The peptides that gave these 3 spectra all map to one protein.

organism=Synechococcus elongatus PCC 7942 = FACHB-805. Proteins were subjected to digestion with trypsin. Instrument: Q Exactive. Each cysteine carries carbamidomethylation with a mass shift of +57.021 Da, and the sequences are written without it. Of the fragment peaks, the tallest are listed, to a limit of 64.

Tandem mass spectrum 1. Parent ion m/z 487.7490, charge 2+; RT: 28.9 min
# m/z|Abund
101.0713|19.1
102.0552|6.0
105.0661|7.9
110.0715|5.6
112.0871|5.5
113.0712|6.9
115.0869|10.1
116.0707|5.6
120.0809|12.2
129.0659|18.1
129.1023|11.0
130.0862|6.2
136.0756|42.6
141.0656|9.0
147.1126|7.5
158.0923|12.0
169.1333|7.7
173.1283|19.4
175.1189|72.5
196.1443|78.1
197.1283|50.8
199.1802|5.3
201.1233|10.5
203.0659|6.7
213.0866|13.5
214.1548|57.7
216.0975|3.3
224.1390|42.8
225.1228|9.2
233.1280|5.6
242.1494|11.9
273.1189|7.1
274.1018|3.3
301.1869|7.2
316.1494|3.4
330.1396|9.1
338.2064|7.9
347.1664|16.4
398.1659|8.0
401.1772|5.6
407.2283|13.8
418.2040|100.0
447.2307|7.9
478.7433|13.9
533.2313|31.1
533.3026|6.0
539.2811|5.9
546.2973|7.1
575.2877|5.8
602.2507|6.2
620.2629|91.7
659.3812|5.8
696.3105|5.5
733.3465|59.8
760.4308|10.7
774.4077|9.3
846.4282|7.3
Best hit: QLLSDAGDR (prob. 99%)
Annotation: 101.0713: a1, 112.0871: immonium R-NH3, 129.0659: AG internal, 158.0923: y1-NH3, 173.1283: LS-CO internal, 175.1189: y1, 201.1233: LS internal, 203.0659: SD internal, 214.1548: a2, 224.1390: b2-H2O, 225.1228: b2-NH3, 242.1494: b2, 273.1189: y2-NH3, 274.1018: SDA internal, 316.1494: LSD internal, 330.1396: y3-NH3, 338.2064: b3-NH3, 347.1664: y3, 401.1772: y4-NH3, 418.2040: y4, 478.7433: p-H2O^2, 533.2313: y5, 539.2811: b5-H2O, 602.2507: y6-H2O, 620.2629: y6, 733.3465: y7, 846.4282: y8

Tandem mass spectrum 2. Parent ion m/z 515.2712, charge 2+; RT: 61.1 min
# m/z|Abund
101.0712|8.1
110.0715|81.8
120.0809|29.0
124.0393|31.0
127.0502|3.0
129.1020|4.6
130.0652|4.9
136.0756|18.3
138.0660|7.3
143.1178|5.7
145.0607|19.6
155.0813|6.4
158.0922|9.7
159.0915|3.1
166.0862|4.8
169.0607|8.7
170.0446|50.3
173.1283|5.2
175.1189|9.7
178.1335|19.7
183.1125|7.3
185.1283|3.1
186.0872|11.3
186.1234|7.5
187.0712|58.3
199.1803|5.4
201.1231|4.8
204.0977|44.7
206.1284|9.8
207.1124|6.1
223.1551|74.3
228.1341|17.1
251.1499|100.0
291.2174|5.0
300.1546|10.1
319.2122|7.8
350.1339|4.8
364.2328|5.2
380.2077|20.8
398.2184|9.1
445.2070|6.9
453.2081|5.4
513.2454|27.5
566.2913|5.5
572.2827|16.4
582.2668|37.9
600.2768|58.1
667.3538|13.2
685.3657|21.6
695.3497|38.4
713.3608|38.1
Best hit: HIFDSLLNA (prob. 99%)
Annotation: 110.0715: immonium H, 120.0809: immonium F, 173.1283: SL-CO internal, 183.1125: SL-H2O internal, 186.0872: y2-H2O, 187.0712: y2-NH3, 201.1231: SL internal, 204.0977: y2, 223.1551: a2, 228.1341: LN internal, 251.1499: b2, 300.1546: y3-NH3, 350.1339: FDS internal, 380.2077: b3-H2O, 398.2184: b3, 513.2454: b4, 572.2827: a5, 582.2668: b5-H2O, 600.2768: b5, 685.3657: a6, 695.3497: b6-H2O, 713.3608: b6

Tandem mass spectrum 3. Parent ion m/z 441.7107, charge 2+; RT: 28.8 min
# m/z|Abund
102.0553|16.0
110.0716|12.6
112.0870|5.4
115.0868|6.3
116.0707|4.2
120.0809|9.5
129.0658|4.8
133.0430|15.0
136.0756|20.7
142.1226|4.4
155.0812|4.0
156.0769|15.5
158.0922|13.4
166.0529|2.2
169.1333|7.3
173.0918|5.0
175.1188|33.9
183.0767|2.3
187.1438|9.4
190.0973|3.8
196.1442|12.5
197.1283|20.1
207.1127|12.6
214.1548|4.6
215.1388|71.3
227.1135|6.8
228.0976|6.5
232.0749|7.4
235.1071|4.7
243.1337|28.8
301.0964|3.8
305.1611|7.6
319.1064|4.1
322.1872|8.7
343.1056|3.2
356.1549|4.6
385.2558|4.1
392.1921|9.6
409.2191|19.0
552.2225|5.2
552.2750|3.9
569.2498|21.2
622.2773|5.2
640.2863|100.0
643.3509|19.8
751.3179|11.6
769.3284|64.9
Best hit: IEACSFR (prob. 99%)
Annotation: 102.0553: immonium E, 112.0870: immonium R-NH3, 120.0809: immonium F, 133.0430: immonium C(cam), 158.0922: y1-NH3, 175.1188: y1, 207.1127: SF-CO internal, 215.1388: a2, 232.0749: AC internal, 235.1071: SF internal, 243.1337: b2, 301.0964: ACS-H2O internal, 305.1611: y2-NH3, 319.1064: ACS internal, 322.1872: y2, 392.1921: y3-NH3, 409.2191: y3, 552.2225: y4-NH3, 569.2498: y4, 622.2773: y5-H2O, 640.2863: y5, 751.3179: y6-H2O, 769.3284: y6

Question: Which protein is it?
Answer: thioredoxin-dependent peroxiredoxin (Synpcc7942_1942, Q31LU7).

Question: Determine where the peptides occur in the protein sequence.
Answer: IEACSFR (48-54), QLLSDAGDR (90-98), HIFDSLLNA (128-136).

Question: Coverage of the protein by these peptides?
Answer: 25 of 150 residues (17%).